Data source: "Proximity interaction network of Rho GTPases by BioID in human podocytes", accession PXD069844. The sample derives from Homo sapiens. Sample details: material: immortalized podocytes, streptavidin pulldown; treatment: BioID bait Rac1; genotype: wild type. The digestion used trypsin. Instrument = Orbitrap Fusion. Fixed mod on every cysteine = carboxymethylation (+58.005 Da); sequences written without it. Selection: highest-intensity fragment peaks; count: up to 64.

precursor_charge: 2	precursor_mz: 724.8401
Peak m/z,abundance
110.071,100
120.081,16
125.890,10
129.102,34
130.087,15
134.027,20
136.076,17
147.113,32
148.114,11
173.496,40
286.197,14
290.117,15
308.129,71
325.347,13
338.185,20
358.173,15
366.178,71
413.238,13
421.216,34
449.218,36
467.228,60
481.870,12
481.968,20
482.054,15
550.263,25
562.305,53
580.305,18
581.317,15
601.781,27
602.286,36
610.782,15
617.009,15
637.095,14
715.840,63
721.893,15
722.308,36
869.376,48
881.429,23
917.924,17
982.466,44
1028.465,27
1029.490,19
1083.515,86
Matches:
- [Formyl]-SLHTLFGDELCK (confidence 0.90)
Mods: formylation on the N-terminus
Precursor error: +0.2 ppm
Backbone bonds with an ion: 9 of 11
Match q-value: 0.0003
Protein match: Albumin (ALB, P02769)
Precursor neutral mass: 1447.666 Da
Residues whose order the peaks leave open: S1-L2, G7-D8
Ion assignments: 110.071 -> imm(H) | 120.081 -> imm(F) | 129.102 -> y1-18 | 130.087 -> y1-17 | 147.113 -> y1 | 290.117 -> y2-18 | 308.129 -> y2 | 338.185 -> a3 | 366.178 -> b3 | 421.216 -> y3 | 449.218 -> b4-18 | 467.228 -> b4 | 550.263 -> y4 | 562.305 -> b5-18 | 580.305 -> b5 | 601.781 -> y10-18^2 | 602.286 -> y10-17^2 | 610.782 -> y10^2 | 715.840 -> parent-18^2 | 722.308 -> y6 | 869.376 -> y7 | 881.429 -> b8-18 | 982.466 -> y8 | 1028.465 -> b9 | 1083.515 -> y9